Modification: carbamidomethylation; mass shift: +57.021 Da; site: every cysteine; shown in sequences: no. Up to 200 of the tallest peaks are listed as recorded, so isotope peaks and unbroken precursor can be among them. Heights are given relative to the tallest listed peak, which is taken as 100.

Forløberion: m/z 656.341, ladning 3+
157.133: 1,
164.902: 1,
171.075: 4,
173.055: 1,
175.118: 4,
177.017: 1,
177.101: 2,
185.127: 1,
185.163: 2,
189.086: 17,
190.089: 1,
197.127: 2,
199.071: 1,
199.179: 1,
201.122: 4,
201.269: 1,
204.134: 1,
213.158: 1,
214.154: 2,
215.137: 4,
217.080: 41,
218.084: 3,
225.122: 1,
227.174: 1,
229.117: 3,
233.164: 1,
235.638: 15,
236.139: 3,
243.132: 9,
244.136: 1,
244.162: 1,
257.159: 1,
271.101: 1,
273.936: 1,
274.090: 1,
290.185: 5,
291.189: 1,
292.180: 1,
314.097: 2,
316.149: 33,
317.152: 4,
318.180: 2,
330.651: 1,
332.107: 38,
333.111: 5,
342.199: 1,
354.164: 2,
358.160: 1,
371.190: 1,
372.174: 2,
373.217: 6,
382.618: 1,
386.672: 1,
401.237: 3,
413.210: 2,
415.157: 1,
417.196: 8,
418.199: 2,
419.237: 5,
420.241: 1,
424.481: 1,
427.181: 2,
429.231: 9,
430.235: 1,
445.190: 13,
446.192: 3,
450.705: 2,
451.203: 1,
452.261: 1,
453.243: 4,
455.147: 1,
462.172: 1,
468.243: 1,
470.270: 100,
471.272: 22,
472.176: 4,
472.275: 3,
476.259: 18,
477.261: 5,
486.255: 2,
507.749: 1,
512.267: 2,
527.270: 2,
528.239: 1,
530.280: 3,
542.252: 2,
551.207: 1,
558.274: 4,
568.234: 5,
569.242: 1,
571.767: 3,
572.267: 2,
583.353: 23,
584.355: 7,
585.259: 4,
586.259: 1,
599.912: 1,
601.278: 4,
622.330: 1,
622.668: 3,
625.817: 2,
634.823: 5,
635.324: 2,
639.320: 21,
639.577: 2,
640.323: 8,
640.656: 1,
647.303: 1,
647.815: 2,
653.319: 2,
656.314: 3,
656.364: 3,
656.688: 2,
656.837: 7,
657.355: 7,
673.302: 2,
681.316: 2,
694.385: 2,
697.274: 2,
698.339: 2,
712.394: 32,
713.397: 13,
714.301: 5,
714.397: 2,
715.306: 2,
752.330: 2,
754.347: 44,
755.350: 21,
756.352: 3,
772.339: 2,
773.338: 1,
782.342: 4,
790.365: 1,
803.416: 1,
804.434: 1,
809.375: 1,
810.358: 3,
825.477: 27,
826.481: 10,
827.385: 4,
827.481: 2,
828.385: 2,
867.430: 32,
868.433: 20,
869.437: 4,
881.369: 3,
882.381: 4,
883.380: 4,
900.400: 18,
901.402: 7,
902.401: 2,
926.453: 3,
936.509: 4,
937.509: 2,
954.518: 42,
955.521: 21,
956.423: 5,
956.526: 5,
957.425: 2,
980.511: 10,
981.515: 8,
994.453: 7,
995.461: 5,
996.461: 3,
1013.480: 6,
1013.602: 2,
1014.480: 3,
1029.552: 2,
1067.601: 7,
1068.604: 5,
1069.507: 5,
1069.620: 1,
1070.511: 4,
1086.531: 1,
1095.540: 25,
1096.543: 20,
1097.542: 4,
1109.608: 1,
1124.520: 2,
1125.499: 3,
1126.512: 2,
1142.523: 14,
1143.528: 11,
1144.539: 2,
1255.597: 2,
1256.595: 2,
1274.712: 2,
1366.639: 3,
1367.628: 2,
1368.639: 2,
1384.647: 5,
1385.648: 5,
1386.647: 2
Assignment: SEVIGDGNQIEIEIPPTR
Certainty: 0.99
PTMs: none; Explained intensity: 54%; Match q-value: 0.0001; From protein: Phenylalanine--tRNA ligase beta subunit (FARSB, Q9NSD9); Protein's organism: Homo sapiens; Precursor neutral mass: 1966.001 Da
Assigned peaks:
175.118  y_1
373.217  y_3
470.270  y_4
235.638  y_4++
583.353  y_5
292.180  y_5++
712.394  y_6
825.477  y_7
954.518  y_8
1067.601  y_9
217.080  b_2
316.149  b_3
429.231  b_4
486.255  b_5
601.278  b_6
772.339  b_8
900.400  b_9
1013.480  b_10
1142.523  b_11
1255.597  b_12
1384.647  b_13
452.261  y_4-H2O
453.243  y_4-NH3
694.385  y_6-H2O
936.509  y_8-H2O
199.071  b_2-H2O
468.243  b_5-H2O
882.381  b_9-H2O
1124.520  b_11-H2O
1125.499  b_11-NH3
1366.639  b_13-H2O
189.086  a_2
401.237  a_4
173.055  int(GD)
185.163  int(VI-CO)
201.122  int(EV-CO)
213.158  int(VI)
215.137  int(IE-CO)
225.122  int(IE-H2O)
229.117  int(EV)
243.132  int(IE)
342.199  int(EVI)
354.164  int(EIE-H2O)
371.190  int(QIE)
372.174  int(EIE)
413.210  int(GNQI)
415.157  int(DGNQ)
190.089  a_2 13C
218.084  b_2 13C
236.139  y_4++ 13C
244.136  int(IE) 13C
317.152  b_3 13C
430.235  b_4 13C
471.272  y_4 13C
472.275  y_4 13C2
584.355  y_5 13C
713.397  y_6 13C
714.397  y_6 13C2
773.338  b_8 13C
826.481  y_7 13C
827.481  y_7 13C2
883.380  b_9-H2O 13C
901.402  b_9 13C
902.401  b_9 13C2
937.509  y_8-H2O 13C
955.521  y_8 13C
956.526  y_8 13C2
1014.480  b_10 13C
1068.604  y_9 13C
1126.512  b_11-NH3 13C
1143.528  b_11 13C
1144.539  b_11 13C2
1256.595  b_12 13C
1385.648  b_13 13C
1386.647  b_13 13C2

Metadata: The sample analysed here came from Homo sapiens. The protease here was trypsin. Data were collected with HCD fragmentation on Orbitrap Fusion Lumos.